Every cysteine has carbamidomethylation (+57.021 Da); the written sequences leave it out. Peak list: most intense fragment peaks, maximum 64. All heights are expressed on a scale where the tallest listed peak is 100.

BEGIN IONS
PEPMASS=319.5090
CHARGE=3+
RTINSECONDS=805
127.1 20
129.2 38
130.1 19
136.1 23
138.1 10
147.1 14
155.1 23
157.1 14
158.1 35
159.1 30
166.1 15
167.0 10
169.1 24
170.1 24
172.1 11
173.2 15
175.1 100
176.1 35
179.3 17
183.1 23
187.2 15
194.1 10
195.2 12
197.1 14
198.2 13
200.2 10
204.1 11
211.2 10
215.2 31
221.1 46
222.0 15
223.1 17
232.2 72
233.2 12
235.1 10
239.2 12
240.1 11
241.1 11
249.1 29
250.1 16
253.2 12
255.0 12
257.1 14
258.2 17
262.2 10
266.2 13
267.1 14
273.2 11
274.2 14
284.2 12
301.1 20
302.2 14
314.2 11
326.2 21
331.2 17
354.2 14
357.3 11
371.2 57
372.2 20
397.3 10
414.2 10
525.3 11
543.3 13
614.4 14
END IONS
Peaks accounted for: 175.1 -> y1 +R | 129.2 -> b2 +AG | 258.2 -> b6++
Best match: AGLSGEIGPR
How sure: low

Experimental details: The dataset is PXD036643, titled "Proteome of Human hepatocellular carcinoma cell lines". The sample originates from Homo sapiens. The sample: run type: fraction series; strain: HCCLM3; material: cultured cells; health: hepatocellular carcinoma; medium: DMEM with 10% fetal bovine serum; extract: whole-cell lysate tryptic peptides, high-pH reversed-phase fractionated; fraction: 1. The enzyme used for digestion was trypsin. Acquired on Q Exactive HF with HCD. MS2 resolution: low (0.5 m/z tolerance).